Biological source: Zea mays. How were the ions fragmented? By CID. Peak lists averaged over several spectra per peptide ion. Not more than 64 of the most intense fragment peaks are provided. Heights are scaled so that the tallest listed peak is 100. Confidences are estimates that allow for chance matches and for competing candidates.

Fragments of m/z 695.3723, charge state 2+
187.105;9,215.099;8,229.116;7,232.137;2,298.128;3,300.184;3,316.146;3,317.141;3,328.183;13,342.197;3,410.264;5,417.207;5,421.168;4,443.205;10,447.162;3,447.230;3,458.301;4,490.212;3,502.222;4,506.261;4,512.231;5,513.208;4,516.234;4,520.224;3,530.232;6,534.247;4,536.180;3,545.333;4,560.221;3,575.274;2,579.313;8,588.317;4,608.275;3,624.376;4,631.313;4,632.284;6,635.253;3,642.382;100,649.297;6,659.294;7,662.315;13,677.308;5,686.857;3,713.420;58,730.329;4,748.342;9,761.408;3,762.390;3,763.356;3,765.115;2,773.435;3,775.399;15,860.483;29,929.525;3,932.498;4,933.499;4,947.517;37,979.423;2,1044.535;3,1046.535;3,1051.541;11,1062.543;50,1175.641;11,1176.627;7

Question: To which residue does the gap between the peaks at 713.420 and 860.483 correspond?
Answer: gap=147.063; residue=phenylalanine (F); residue mass=147.068

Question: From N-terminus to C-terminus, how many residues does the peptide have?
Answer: Length: 13 residues.

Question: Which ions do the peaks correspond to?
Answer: 458.301 [y4+] | 545.333 [y5+ +S] | 642.382 [y6+ +P] | 713.420 [y7+ +A] | 860.483 [y8+ +F] | 947.517 [y9+ +S] | 1062.543 [y10+ +D] | 1175.641 [y11+ +L] | 588.317 [y11++] | 215.099 [b2+ +DV] | 328.183 [b3+ +L] | 443.205 [b4+ +D] | 530.232 [b5+ +S] | 677.308 [b6+ +F] | 748.342 [b7+ +A] | 624.376 [y6-H2O+] | 1044.535 [y10-H2O+] | 579.313 [y11-H2O++] | 512.231 [b5-H2O+] | 659.294 [b6-H2O+] | 730.329 [b7-H2O+] | 187.105 [a2+] | 300.184 [a3+] | 686.857 [p-NH3++] | 229.116 [int. LD] | 316.146 [int. LDS] | 421.168 [int. DSFA] | 1176.627 [y11+ isotope]

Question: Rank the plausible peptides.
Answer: DVLDSFAPSIGLR
P(correct): 99%

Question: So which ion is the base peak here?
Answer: That's y6+ at m/z 642.382, in other words the last 6 residues (PSIGLR), charge 1+.

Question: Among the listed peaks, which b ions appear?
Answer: b2, b3, b4, b5, b6 and b7.

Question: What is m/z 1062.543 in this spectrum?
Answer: mz=1062.543; ion=y10+; description=the last 10 residues (DSFAPSIGLR), charge 1+